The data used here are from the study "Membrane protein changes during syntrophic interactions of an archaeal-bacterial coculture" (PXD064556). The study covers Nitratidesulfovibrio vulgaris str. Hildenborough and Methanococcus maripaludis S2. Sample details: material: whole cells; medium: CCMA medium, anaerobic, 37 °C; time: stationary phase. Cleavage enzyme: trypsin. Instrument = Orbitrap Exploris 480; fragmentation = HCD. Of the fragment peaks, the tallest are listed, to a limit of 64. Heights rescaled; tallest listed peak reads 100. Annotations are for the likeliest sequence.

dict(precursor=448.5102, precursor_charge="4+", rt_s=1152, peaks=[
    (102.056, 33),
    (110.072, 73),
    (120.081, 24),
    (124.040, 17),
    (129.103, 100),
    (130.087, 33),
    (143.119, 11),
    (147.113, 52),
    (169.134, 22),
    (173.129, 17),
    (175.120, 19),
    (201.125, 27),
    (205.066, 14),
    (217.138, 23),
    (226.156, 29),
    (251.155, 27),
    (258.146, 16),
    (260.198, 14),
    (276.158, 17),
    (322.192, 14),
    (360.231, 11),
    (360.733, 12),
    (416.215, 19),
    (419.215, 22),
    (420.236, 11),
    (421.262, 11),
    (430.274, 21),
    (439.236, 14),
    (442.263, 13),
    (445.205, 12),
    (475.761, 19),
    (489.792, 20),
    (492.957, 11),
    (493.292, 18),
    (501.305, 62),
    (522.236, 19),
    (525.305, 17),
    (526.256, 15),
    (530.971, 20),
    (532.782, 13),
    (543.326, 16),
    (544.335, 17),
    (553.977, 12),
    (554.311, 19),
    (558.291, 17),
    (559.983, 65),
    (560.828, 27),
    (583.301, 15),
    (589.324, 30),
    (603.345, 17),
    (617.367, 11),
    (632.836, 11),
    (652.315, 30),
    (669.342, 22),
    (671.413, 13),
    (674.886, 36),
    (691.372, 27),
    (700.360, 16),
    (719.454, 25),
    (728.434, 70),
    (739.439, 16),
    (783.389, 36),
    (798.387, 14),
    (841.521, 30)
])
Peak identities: 147.113: y1, 276.158: y2, 501.305: y4, 251.155: y4++, 671.413: y6, 728.434: y7, 841.521: y8, 421.262: y8++, 489.792: y9++, 525.305: y10++, 560.828: y11++, 617.367: y12++, 674.886: y13++, 492.957: y14+++, 530.971: y15+++, 559.983: y16+++, 420.236: y16++++, 201.125: b2, 558.291: b5, 475.761: b9++, 589.324: b12++, 129.103: y1-H2O, 130.087: y1-NH3, 258.146: y2-H2O, 173.129: a2, 226.156: internal PK, 445.205: internal SNKD, 102.056: imm(E), 110.072: imm(H), 493.292: y14+++ 13C
Best hit: ISNKDIAAHLGGLPKEK
ID confidence: 99%
Next best: nothing close
Mods: none
Chemical formula: C79H135N23O24
Intensity explained: 60%
Bonds covered: 15 of 16
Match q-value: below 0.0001
Observed mass: 1790.012 Da
Order taken from the database: P14-K15